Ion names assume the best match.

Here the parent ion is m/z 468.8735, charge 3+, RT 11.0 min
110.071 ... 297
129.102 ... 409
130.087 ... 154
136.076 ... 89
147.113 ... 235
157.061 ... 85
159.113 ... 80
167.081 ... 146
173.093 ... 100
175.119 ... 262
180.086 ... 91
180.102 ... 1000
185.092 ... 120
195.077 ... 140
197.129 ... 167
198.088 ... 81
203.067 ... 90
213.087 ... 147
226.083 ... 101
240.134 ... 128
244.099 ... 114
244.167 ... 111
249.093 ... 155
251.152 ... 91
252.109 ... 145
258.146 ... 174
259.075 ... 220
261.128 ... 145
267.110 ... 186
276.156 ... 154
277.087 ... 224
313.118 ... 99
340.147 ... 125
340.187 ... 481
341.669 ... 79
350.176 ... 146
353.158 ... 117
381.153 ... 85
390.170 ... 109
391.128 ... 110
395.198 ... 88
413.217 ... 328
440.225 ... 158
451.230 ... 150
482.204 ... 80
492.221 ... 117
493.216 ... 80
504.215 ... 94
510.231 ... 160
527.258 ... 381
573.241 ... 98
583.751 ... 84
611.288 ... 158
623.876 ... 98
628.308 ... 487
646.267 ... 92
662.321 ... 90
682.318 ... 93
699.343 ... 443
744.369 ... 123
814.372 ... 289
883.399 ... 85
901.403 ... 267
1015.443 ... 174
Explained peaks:
ion	m/z
y1	147.11
y2	276.16
y3	413.22
y4	527.26
y5	628.31
y6	699.34
y6^2	350.18
y7	814.37
y8	901.40
y9	1015.44
y11^2	646.27
b2	261.13
b3	390.17
b4	504.22
y1-H2O	129.10
y1-NH3	130.09
y2-H2O	258.15
y4-NH3	510.23
y6-NH3	682.32
y8-H2O	883.40
b2-CH4SO	197.13
b5-H2O	573.24
internal-AT	173.09
internal-SD	203.07
internal-M[+15.9949]E-CO	249.09
internal-NH	252.11
internal-M[+15.9949]E-H2O	259.08
internal-HE	267.11
internal-M[+15.9949]E	277.09
internal-TNH	353.16
internal-NHE	381.15
internal-M[+15.9949]EN	391.13
internal-TNHE	482.20
imm. H	110.07
Leading candidate: IM[+15.9949]ENSDATNHEK (0.99)
Chemical formula: C55H89N17O24S
Precursor error: -0.0 ppm
Share of listed intensity explained: 58%
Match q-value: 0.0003
Organism: Drosophila melanogaster
Measured neutral mass: 1403.599 Da

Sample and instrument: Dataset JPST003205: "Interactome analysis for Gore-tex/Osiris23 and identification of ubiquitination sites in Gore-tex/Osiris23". The specimen is from Drosophila melanogaster. Experimental condition: strain: Schneider 2 (S2) cells; material: cultured cells; medium: Sf-900II serum-free medium. Proteins were subjected to digestion with trypsin.